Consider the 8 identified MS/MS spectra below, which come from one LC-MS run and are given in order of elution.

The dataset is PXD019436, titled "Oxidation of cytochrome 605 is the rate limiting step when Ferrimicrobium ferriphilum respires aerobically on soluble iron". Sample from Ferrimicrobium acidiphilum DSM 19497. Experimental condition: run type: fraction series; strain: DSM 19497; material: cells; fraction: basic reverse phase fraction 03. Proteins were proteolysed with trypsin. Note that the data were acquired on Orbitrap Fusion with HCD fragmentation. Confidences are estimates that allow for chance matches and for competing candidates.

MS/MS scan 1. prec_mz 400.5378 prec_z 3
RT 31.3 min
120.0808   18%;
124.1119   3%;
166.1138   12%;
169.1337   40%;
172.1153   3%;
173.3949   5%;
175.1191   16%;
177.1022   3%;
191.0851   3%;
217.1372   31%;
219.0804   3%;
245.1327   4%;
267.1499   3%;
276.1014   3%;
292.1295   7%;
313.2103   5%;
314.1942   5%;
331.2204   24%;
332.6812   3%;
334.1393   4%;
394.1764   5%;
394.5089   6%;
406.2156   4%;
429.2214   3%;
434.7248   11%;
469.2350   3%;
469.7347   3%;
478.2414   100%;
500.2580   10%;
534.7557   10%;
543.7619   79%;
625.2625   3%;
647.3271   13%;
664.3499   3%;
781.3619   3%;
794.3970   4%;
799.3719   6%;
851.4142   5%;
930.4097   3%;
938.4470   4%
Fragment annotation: 175.1191 y1 | 331.2204 y2 | 166.1138 y2^2+ | 664.3499 y5 | 332.6812 y5^2+ | 406.2156 y6^2+ | 434.7248 y7^2+ | 478.2414 y8^2+ | 543.7619 y9^2+ | 245.1327 b2 | 313.2103 y2-H2O | 314.1942 y2-NH3 | 429.2214 y3-NH3 | 500.2580 y4-NH3 | 647.3271 y5-NH3 | 794.3970 y6-NH3 | 851.4142 y7-NH3 | 938.4470 y8-NH3 | 469.2350 y8-H2O^2+ | 534.7557 y9-H2O^2+ | 217.1372 a2 | 191.0851 int MS-CO | 219.0804 int MS | 276.1014 int MSG | 292.1295 int SGF | 334.1393 int FAD | 120.0808 imm(F) | 469.7347 y8-H2O^2+ iso1
Best match: IMSGFFADRR 99%

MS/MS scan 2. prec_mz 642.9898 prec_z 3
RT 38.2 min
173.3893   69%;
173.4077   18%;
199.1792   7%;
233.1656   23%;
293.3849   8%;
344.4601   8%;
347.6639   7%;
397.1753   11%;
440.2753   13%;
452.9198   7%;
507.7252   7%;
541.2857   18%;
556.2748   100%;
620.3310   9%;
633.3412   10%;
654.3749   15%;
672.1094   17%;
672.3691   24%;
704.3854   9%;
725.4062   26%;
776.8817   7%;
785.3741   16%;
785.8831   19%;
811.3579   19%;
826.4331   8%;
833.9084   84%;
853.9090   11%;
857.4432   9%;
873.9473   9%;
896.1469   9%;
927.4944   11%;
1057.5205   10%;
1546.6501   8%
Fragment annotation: 541.2857 y4 | 654.3749 y5 | 725.4062 y6 | 927.4944 y8 | 785.3741 y15^2+ | 833.9084 y16^2+ | 556.2748 y16^3+ | 233.1656 a2
Best match: LFPPDSANGTAMALWAHK 90%

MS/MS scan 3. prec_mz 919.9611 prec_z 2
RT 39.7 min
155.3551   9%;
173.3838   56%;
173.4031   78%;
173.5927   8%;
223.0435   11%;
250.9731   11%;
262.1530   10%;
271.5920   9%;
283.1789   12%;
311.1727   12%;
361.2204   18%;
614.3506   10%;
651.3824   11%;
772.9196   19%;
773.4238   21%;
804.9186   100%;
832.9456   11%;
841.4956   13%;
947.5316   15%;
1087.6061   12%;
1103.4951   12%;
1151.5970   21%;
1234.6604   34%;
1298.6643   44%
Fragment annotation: 262.1530 y2 | 361.2204 y3 | 947.5316 y8 | 1151.5970 y10 | 1298.6643 y11 | 804.9186 y15^2+ | 1234.6604 y11-CH4SO | 772.9196 y15-CH4SO^2+ | 311.1727 int PGGV | 773.4238 y15-CH4SO^2+ iso1
Best match: ETPGGVFGM[+15.9949]SC[+57.0215]ILIVSR 90%

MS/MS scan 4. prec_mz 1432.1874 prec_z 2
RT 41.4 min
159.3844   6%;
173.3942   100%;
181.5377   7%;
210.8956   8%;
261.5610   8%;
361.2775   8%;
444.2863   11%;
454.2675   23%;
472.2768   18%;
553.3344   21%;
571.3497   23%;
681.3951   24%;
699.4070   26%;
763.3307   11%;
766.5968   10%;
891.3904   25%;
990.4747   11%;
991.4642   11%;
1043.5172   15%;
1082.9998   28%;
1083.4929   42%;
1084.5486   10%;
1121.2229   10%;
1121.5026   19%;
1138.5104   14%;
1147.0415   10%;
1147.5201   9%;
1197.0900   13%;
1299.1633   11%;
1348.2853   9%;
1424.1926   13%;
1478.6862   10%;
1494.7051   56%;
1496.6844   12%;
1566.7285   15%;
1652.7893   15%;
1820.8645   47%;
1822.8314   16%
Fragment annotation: 763.3307 y5 | 891.3904 y6 | 990.4747 y7 | 1121.5026 y8 | 1494.7051 y11 | 1652.7893 y13 | 1820.8645 y15 | 1082.9998 y18^2+ | 1147.0415 y19^2+ | 472.2768 b5 | 571.3497 b6 | 699.4070 b7 | 1043.5172 b10 | 1138.5104 y19-NH3^2+ | 454.2675 b5-H2O | 553.3344 b6-H2O | 681.3951 b7-H2O | 444.2863 a5 | 1083.4929 y18^2+ iso1
Best match: TLTGVVQPSC[+57.0215]PASAPLYMVQC[+57.0215]NWQR 90%

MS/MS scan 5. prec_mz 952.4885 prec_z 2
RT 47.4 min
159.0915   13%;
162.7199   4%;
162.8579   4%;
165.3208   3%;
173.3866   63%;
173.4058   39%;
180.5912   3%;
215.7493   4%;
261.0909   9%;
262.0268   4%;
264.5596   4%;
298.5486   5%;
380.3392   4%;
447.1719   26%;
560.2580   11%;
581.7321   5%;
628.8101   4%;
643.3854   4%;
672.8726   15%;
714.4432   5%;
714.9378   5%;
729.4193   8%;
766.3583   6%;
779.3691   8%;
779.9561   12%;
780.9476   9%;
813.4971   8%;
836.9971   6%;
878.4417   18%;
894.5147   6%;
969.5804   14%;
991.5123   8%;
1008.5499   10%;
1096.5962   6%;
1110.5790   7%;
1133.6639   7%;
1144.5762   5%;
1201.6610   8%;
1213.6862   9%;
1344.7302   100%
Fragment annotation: 643.3854 y6 | 813.4971 y8 | 969.5804 y10 | 1344.7302 y13 | 672.8726 y13^2+ | 729.4193 y14^2+ | 261.0909 b2 | 447.1719 b3 | 560.2580 b4 | 878.4417 y16-NH3^2+ | 159.0915 imm(W)
Best match: MEWLPDYGVGLVALANR 90%

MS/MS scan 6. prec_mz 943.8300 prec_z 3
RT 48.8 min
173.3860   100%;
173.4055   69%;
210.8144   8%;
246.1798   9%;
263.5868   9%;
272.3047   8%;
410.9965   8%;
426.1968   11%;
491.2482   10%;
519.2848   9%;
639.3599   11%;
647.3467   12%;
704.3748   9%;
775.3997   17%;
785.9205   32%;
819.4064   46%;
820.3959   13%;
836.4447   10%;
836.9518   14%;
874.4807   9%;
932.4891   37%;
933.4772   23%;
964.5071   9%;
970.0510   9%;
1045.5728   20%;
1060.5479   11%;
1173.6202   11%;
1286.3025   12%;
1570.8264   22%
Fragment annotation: 246.1798 y2 | 519.2848 y4 | 647.3467 y5 | 819.4064 y7 | 932.4891 y8 | 1045.5728 y9 | 1173.6202 y10 | 1570.8264 y14 | 785.9205 y14^2+ | 836.4447 y15^2+ | 704.3748 b6 | 775.3997 b7 | 874.4807 b8 | 426.1968 b4-H2O | 836.9518 y15^2+ iso1
Best match: DQSLFLAVQGVTPATQQLLGDQSWVK 90%

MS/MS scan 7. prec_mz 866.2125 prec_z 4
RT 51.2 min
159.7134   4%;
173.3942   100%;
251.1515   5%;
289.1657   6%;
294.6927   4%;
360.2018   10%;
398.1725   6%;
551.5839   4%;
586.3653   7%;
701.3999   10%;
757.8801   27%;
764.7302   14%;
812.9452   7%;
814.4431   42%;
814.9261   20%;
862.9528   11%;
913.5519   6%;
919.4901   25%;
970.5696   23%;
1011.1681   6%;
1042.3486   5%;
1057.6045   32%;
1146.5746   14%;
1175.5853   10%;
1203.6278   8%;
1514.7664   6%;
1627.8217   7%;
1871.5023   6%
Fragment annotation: 289.1657 y2 | 360.2018 y3 | 586.3653 y5 | 701.3999 y6 | 913.5519 y8 | 970.5696 y9 | 1057.6045 y10 | 812.9452 y16^2+ | 251.1515 b2 | 1175.5853 b10 | 1514.7664 b13 | 757.8801 b13^2+ | 1627.8217 b14 | 862.9528 b15^2+ | 919.4901 b16^2+ | 1146.5746 b21^2+ | 764.7302 b21^3+ | 398.1725 int PDAN
Best match: LHETLSEHIDPLELPLPDANGLSGVIDLLANR 90%

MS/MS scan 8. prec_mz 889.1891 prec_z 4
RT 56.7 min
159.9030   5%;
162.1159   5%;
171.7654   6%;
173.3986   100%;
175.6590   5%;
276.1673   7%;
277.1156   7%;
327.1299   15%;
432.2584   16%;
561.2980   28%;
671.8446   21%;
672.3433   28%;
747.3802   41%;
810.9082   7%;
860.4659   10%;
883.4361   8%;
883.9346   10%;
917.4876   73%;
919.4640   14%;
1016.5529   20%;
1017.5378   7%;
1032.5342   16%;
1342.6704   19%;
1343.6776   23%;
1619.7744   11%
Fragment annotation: 276.1673 y2 | 432.2584 y4 | 561.2980 y5 | 747.3802 y6 | 860.4659 y7 | 917.4876 y8 | 1016.5529 y9 | 1342.6704 y12 | 671.8446 y12^2+ | 1343.6776 y24-NH3^2+ | 327.1299 int PND | 672.3433 y12^2+ iso1
Best match: LFNM[+15.9949]VETTILDGTQWAVFEPNDVGLWEGVTR 90%